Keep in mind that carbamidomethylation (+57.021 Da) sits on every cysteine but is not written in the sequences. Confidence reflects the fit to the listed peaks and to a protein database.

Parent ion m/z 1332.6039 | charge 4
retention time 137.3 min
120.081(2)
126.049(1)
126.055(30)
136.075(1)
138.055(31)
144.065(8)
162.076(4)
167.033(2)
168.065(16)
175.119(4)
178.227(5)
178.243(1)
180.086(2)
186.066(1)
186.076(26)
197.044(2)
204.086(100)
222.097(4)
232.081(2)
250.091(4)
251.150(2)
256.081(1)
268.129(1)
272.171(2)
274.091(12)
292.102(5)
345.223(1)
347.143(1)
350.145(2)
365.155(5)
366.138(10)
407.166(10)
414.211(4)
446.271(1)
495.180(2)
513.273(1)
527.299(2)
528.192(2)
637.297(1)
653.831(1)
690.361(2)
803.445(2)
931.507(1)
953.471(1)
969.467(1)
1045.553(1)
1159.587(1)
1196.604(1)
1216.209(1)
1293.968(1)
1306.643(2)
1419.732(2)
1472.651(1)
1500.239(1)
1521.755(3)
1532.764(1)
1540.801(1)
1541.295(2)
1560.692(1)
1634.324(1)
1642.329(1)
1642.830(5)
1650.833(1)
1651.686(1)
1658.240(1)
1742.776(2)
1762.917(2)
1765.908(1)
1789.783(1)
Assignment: IHYLYLQNNFITELPVESFQN[+2245.7990]ATGLR isolated at M+1 (fairly confident, 90%)
Calculated mass: 5325.3757 Da
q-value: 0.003
Measured neutral mass: 5326.386 Da (M+1 peak)
Residues whose order the peaks leave open: I1-H2, T12-L14, P15-A22, G24-L25
Peak identities:
204.086	ox HexNAc
138.055	ox HexNAc fragment
186.076	ox HexNAc-H2O
168.065	ox HexNAc-2H2O
274.091	ox NeuAc-H2O
366.138	ox HexHexNAc
144.065	ox HexNAc fragment
1642.830	Y1²⁺ 13C
292.102	ox NeuAc
414.211	b3
175.119	y1
1419.732	b11
1541.295	Y0²⁺ 13C
528.192	ox Hex2HexNAc
690.361	b5
1762.917	b14
251.150	b2
120.081	immonium F
1306.643	b10
803.445	b6
527.299	b4
136.075	immonium Y
345.223	y3
1642.329	Y1²⁺
446.271	y4
931.507	b7
1159.587	b9
653.831	b10²⁺
1540.801	Y0²⁺
953.471	Y4⁴⁺
1045.553	b8

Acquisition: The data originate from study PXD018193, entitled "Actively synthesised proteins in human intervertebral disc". Sample species: Homo sapiens. Sample details: material: annulus fibrosus; treatment: ex vivo explant culture with heavy arginine and lysine in hypoxia (1% oxygen); time: 7 days; medium: arginine- and lysine-free alpha-MEM with 10% dialysed FBS, Arg6 and Lys4. The enzyme used for digestion was trypsin. Tandem mass spectra were obtained on Orbitrap Fusion Lumos by means of HCD fragmentation.